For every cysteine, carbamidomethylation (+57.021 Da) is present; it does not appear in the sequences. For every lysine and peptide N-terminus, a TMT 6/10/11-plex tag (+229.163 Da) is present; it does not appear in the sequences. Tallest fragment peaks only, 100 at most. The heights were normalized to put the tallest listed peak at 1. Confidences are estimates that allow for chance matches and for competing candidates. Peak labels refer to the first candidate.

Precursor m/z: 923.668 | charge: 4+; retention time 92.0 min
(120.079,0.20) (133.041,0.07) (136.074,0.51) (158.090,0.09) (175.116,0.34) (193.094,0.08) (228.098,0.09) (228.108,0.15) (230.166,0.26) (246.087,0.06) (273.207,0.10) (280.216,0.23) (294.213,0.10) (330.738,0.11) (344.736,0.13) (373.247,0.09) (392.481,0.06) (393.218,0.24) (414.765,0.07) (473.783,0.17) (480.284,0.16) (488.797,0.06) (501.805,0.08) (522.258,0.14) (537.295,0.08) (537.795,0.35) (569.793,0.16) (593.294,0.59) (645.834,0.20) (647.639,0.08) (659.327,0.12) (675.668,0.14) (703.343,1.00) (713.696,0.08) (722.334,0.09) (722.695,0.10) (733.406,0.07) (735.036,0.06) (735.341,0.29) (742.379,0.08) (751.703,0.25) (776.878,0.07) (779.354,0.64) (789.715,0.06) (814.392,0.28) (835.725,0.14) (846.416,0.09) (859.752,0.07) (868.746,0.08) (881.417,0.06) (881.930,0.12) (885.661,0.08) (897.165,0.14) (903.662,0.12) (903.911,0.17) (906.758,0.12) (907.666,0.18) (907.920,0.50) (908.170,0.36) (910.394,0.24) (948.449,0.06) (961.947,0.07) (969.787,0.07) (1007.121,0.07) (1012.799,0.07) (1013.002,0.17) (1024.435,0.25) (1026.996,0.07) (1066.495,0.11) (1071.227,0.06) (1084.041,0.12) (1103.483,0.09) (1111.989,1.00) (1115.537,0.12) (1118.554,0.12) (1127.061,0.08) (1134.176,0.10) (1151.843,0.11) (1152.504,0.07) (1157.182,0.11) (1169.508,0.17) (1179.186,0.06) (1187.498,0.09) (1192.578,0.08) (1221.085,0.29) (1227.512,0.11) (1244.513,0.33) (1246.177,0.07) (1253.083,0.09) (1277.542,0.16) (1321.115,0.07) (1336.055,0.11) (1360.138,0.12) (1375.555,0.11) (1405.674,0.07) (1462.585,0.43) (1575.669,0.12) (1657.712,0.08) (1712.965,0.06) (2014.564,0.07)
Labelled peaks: {"y1 +R": 175.116, "y3 +FA": 393.218, "y4 +E": 522.258, "y5 +A": 593.294, "y6 +E": 722.334, "y7 +G": 779.354, "y8 +M": 910.394, "y9 +N": 1024.435, "y10 +Y": 1187.498, "y11 +G": 1244.513, "y12 +M": 1375.555, "y13 +S": 1462.585, "y14 +I": 1575.669, "y19^2": 1111.989, "y20^2 +D": 1169.508, "y22^2 +TD": 1277.542, "b1^2 +K": 294.213, "b2^2 +T": 344.736, "b3^2 +G": 373.247, "b6^2 +MM(+15.99)D": 569.793, "b9^2 +TDD": 735.341, "b15^2": 1115.537, "b18^2 +SMG": 1253.083, "b18^3": 835.725, "y1-17": 158.090, "y19-17^2": 1103.483, "b9-64": 1405.674, "p-64^4": 907.666, "int NM": 246.087, "imm F": 120.079, "imm C(cam)": 133.041, "imm Y": 136.074, "tag ion": 230.166, "p-64^4 isotope": 907.920, "p-64^4 2nd isotope": 908.170}
Likeliest peptide: KTGMM(+15.99)DTDDFRACLISMGYNMGEAEFAR
Confidence in the match: tentative
Not ruled out: KTGM(+15.99)MDTDDFRACLISMGYNMGEAEFAR, tentative
Same sequence; the site is what is uncertain.
From protein: F-actin cross-linking protein (Actn1, A1BN54) | Species: Mus musculus

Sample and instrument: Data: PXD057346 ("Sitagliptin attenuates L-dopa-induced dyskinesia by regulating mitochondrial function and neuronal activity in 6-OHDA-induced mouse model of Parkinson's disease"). Species: Mus musculus. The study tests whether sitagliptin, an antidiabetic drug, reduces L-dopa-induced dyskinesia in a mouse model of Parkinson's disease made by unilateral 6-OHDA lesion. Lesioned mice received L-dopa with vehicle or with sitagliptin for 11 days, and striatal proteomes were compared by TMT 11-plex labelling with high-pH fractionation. Recorded for this sample: run type: fraction series; material: striatum; mixed conditions: vehicle + L-dopa and sitagliptin + L-dopa; fraction: fraction 07. The proteins were cleaved with trypsin. Precursors were fragmented using HCD; instrument: Orbitrap Exploris 240.